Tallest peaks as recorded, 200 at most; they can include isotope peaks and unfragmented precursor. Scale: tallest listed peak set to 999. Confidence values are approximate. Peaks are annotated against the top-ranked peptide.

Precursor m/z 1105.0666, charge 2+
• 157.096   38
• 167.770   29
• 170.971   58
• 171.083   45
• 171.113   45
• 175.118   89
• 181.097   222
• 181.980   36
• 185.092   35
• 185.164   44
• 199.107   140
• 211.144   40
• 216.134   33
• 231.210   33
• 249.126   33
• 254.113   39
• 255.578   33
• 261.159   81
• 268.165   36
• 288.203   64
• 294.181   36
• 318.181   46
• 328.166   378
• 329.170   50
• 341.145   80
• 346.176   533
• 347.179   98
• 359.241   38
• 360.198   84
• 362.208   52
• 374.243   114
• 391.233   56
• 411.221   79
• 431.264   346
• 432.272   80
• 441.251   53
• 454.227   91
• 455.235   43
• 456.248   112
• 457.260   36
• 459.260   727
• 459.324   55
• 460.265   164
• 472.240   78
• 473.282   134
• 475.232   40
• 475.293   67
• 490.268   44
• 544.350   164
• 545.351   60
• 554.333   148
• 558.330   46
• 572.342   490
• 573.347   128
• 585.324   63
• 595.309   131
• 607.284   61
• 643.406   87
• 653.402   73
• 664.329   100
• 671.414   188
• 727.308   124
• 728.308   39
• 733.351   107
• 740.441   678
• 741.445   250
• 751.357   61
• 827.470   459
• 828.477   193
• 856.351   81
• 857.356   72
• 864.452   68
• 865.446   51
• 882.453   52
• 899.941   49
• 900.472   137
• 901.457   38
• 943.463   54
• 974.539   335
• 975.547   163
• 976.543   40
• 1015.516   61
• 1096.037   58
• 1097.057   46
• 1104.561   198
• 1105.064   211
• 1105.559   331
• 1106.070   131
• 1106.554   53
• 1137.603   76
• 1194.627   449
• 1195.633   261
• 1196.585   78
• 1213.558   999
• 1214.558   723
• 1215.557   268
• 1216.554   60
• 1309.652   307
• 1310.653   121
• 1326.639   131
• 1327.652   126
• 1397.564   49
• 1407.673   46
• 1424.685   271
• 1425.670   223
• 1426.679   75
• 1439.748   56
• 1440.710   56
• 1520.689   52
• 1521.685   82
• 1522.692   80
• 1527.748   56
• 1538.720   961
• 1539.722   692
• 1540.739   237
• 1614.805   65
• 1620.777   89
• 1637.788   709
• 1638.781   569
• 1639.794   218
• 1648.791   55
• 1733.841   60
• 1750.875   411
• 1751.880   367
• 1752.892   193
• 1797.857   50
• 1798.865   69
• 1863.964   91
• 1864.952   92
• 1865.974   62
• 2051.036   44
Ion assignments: 175.118 y1 +R; 288.203 y2 +L; 359.241 y3 +A; 473.282 y4 +N; 740.441 y7 +PGI; 827.470 y8 +S; 974.539 y9 +F; 1137.603 y10 +Y; 1194.627 y11 +G; 1309.652 y12 +D; 1424.685 y13 +D; 1538.720 y14 +N; 1637.788 y15 +V; 1750.875 y16 +L; 1863.964 y17 +L; 199.107 b2 +PT; 346.176 b3 +F; 459.260 b4 +L; 572.342 b5 +L; 671.414 b6 +V; 1015.516 b9 +NDD; 1521.685 y14-17; 1620.777 y15-17; 1733.841 y16-17; 181.097 b2-18; 328.166 b3-18; 441.251 b4-18; 554.333 b5-18; 653.402 b6-18; 171.113 a2; 318.181 a3; 431.264 a4; 544.350 a5; 1105.064 prec^2; 157.096 int(SP-28); 185.092 int(SP); 261.159 int(FL); 268.165 int(PGI); 362.208 int(TFL); 374.243 int(FLL); 475.293 int(TFLL); 329.170 b3-18 iso1; 347.179 b3 iso1; 432.272 a4 iso1; 460.265 b4 iso1; 545.351 a5 iso1; 573.347 b5 iso1; 741.445 y7 iso1; 828.477 y8 iso1; 975.547 y9 iso1; 976.543 y9 iso2; 1105.559 prec^2 iso1; 1195.633 y11 iso1; 1310.653 y12 iso1; 1522.692 y14-17 iso1; 1539.722 y14 iso1; 1540.739 y14 iso2; 1638.781 y15 iso1; 1639.794 y15 iso2; 1751.880 y16 iso1; 1752.892 y16 iso2; 1864.952 y17 iso1
Sequences that fit: {"PTFLLVNDDGYFSPGINALR": "99%"}
Modifications: none | Share of listed intensity explained: 68% | Backbone bonds with an ion: 16 of 19 | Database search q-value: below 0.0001 | Measured neutral mass: 2208.119 Da | Order not shown by the fragments: P1-T2, P14-I16

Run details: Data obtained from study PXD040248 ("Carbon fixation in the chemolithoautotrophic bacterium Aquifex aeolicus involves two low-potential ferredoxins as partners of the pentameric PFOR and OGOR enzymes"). The sample originates from Aquifex aeolicus. Sample details: strain: VF5; material: cells; medium: SME mineral medium with H2/CO2 and thiosulfate; time: late exponential phase; extract: soluble fraction. The digestion used trypsin. Instrument: Q Exactive; fragmentation: HCD.